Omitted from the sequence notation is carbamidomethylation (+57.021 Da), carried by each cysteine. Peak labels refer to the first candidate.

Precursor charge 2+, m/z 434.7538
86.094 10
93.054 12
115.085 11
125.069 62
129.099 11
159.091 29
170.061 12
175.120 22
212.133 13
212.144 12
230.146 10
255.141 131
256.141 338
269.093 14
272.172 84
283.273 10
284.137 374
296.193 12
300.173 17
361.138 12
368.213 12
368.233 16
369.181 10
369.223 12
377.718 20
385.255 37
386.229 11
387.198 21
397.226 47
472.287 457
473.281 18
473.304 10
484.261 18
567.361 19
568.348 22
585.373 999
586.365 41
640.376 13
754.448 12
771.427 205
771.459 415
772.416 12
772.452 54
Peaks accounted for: 175.12 is y1 +R, 272.17 is y2 +P, 385.26 is y3 +L, 472.29 is y4 +S, 585.37 is y5 +I, 771.46 is y6 +W, 386.23 is y6^2, 284.14 is b2 +PW, 397.23 is b3 +I, 484.26 is b4 +S, 255.14 is y2-17, 368.23 is y3-17, 567.36 is y5-18, 568.35 is y5-17, 377.72 is y6-17^2, 256.14 is a2, 369.22 is a3, 300.17 is internal WI, 159.09 is imm. W
Peptide: PWISLPR (0.90)
PTMs: none
Elemental formula: C42H65N11O9
Calculated monoisotopic mass: 867.4967 Da
Precursor mass error: -4.2 ppm
Explained intensity: 83%
Bonds covered: 6 of 6
Precursor neutral mass: 867.493 Da
Order not shown by the fragments: none

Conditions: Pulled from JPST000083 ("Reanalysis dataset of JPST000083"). The material is from Homo sapiens. Conditions of this sample: strain: 414C2 induced pluripotent stem cell line; material: cells. The protease here was trypsin. Recorded on TripleTOF 5600.